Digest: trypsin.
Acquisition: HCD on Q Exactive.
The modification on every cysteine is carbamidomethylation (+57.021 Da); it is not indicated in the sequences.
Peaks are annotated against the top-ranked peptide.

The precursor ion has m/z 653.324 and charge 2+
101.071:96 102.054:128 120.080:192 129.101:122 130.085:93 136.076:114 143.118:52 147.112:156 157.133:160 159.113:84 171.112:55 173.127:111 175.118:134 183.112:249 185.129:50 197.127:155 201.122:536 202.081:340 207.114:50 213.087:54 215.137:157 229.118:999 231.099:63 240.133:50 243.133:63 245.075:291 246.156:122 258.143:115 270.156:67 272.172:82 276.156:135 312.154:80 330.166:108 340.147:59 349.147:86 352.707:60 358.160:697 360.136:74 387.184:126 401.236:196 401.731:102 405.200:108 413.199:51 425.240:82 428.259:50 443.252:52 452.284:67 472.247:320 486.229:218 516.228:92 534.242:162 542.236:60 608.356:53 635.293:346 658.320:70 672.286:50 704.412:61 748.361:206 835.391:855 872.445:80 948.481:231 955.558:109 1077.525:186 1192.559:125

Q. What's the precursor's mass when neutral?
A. The value is 1304.633 Da, the product of (m/z − 1.00728) and 2.

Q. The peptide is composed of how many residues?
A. 11 amino acid residues.

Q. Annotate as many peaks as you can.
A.
102.05 → imm. E
129.10 → y1-H2O
130.09 → y1-NH3
147.11 → y1
197.13 → int(LT-H2O)
201.12 → a2
213.09 → int(TE-H2O)
215.14 → int(LT)
229.12 → b2
231.10 → int(TE)
243.13 → int(EI)
245.08 → int(DE)
258.14 → y2-H2O
276.16 → y2
330.17 → a3
340.15 → b3-H2O
358.16 → b3
387.18 → y3-H2O
405.20 → y3
443.25 → int(EISL)
516.23 → y4-H2O
534.24 → y4
635.29 → y5
748.36 → y6
835.39 → y7
948.48 → y8
1077.53 → y9
1192.56 → y10

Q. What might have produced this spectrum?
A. LDEISLTEEEK (confidence 0.99)